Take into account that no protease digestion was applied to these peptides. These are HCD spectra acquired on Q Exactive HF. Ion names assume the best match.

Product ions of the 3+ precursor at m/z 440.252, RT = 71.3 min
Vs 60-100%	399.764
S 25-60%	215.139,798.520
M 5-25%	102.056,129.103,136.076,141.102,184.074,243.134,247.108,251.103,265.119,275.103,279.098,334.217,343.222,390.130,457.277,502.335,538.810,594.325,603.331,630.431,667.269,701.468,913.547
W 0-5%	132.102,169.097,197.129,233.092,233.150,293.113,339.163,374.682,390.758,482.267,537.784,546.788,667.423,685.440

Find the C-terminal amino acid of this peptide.
It is leucine or isoleucine (L/I).

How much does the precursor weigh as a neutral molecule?
1317.734 Da [(m/z − 1.00728) × 3].

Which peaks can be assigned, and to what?
y1 132.102
y2 233.150
y4 502.335
y5 630.431
y6 701.468
y7 798.520
y7++ 399.764
y8 913.547
y8++ 457.277
y9++ 538.810
y10++ 603.331
b2 243.134
b10++ 594.325
y7-H2O++ 390.758
a2 215.139
int PA-CO 141.102
int PA 169.097
int YD-CO 251.103
int EY-CO 265.119
int EY-H2O 275.103
int YD 279.098
int EY 293.113
int PAKRIT 667.423
E immonium 102.056
Y immonium 136.076

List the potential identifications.
LEYDPAKRITL
Confidence in the match: secure
Also possible: nothing close

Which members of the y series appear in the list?
y1, y2, y4, y5, y6, y7, y8, y9 and y10.

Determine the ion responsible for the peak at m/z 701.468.
The peak at m/z 701.468 is the ion y6, which here means the last 6 residues (AKRITL), charge 1+.

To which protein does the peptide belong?
Dual specificity protein kinase CLK1 (CLK1, P49759), residues 458 to 468.